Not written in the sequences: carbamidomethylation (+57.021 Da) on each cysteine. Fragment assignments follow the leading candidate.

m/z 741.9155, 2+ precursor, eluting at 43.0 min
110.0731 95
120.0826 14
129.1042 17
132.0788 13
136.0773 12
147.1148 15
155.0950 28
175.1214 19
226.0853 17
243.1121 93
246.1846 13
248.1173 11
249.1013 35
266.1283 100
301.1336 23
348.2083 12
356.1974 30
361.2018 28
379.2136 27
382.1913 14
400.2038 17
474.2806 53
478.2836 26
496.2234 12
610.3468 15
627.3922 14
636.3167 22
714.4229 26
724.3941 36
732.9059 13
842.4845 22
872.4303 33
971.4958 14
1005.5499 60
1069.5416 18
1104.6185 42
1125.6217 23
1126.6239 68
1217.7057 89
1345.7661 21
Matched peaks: 110.0731 (Imm-H) | 136.0773 (Imm-Y) | 175.1214 (y1) | 248.1173 (b2-H2O) | 249.1013 (b2-NH3) | 266.1283 (b2) | 361.2018 (b3-H2O) | 379.2136 (b3) | 478.2836 (b4) | 627.3922 (y5) | 714.4229 (y6) | 732.9059 (p-H2O^2) | 842.4845 (y7) | 1005.5499 (y8) | 1104.6185 (y9) | 1217.7057 (y10) | 1345.7661 (y11)
Sequence: HQLVYQSPELLR
Chance of being right: 0.99
Error: +11.7 ppm | Share of listed intensity explained: 52% | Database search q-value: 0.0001 | From protein: Cof-type HAD-IIB family hydrolase (RAK27_16610, A0AAW9K9L6) | Position in protein: 99-110

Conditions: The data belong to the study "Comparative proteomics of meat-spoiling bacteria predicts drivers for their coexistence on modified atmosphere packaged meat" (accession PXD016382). Recorded for this sample: material: bacterial cells; medium: meat simulation medium; time: exponential growth phase. Protease: trypsin. Fragmentation: HCD; instrument: Q Exactive HF-X.